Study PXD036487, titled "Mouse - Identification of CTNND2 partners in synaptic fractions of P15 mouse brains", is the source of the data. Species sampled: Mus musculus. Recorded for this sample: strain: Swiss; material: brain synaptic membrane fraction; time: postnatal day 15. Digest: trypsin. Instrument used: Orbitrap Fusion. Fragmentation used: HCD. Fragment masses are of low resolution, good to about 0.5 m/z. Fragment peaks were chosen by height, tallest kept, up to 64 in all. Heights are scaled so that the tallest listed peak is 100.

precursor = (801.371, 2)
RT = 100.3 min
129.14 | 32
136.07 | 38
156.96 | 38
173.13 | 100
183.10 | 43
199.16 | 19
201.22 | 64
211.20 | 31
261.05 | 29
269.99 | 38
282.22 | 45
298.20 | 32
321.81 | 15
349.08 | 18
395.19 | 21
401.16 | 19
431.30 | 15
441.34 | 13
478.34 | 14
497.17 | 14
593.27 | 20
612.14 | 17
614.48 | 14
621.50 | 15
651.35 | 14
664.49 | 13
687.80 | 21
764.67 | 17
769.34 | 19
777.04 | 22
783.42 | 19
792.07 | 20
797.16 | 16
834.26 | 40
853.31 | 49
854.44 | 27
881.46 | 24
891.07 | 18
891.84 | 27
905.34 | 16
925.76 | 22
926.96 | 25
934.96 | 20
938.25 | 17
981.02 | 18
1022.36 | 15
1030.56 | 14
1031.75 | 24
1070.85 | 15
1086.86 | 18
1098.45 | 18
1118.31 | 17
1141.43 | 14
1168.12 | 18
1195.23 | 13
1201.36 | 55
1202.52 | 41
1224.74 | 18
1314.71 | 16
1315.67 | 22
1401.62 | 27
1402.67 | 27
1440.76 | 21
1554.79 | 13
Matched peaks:
- y3, 349.08
- y4, 478.34
- y5, 593.27
- y7, 853.31
- y9, 1098.45
- y10, 1201.36
- y11, 1314.71
- y12, 1401.62
- b2, 201.22
- b4, 401.16
- y1-H2O, 129.14
- b2-H2O, 183.10
- b3-H2O, 269.99
- a2, 173.13
- y7 13C, 854.44
- y10 13C, 1202.52
- y12 13C, 1402.67
Shortlist:
#1 SLSLCNMFLDEMAK (very high)
Elemental formula: C68H112N16O22S3; Calculated monoisotopic mass: 1600.7299 Da; Intensity explained: 39%; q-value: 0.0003; Protein: Nck-associated protein 1 (Nckap1, P28660); Protein positions: 595-608; Measured neutral mass: 1600.727 Da